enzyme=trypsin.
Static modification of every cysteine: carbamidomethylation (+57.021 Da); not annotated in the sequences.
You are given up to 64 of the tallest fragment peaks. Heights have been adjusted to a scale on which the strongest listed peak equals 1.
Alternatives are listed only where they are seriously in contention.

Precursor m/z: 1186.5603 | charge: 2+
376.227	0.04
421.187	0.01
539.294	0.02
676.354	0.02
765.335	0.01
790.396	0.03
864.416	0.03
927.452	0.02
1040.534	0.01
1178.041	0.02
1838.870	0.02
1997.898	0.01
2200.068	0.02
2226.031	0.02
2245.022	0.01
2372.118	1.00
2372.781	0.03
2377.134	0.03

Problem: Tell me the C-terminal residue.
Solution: K = lysine.

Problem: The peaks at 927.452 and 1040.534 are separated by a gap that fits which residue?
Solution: The spacing comes out at 113.082. That corresponds to leucine or isoleucine (L/I), residue mass 113.084.

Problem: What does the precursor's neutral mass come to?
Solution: (m/z − 1.00728) × 2 = 2371.106 Da.

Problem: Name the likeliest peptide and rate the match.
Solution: {"GDTFICAVMHEALHNHYTQK": "99%"}

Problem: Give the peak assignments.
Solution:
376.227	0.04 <y3>
421.187	0.01 <b4>
539.294	0.02 <y4>
676.354	0.02 <y5>
765.335	0.01 <b7>
790.396	0.03 <y6>
864.416	0.03 <b8>
927.452	0.02 <y7>
1040.534	0.01 <y8>
1178.041	0.02 <precursor-17^2>
1838.870	0.02 <y15>
1997.898	0.01 <?>
2200.068	0.02 <y18>
2226.031	0.02 <b19>
2245.022	0.01 <?>
2372.118	1.00 <precursor>
2372.781	0.03 <?>
2377.134	0.03 <?>

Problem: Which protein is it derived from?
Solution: Ig-like domain-containing protein (A0A8C0M9A5), residues 505 to 524; number of other genes with the same peptide: 21.

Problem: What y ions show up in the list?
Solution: y3, y4, y5, y6, y7, y8, y15 and y18.

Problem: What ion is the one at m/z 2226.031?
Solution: The m/z 2226.031 peak is b19, meaning the first 19 residues (GDTFICAVMHEALHNHYTQ), charge 1+.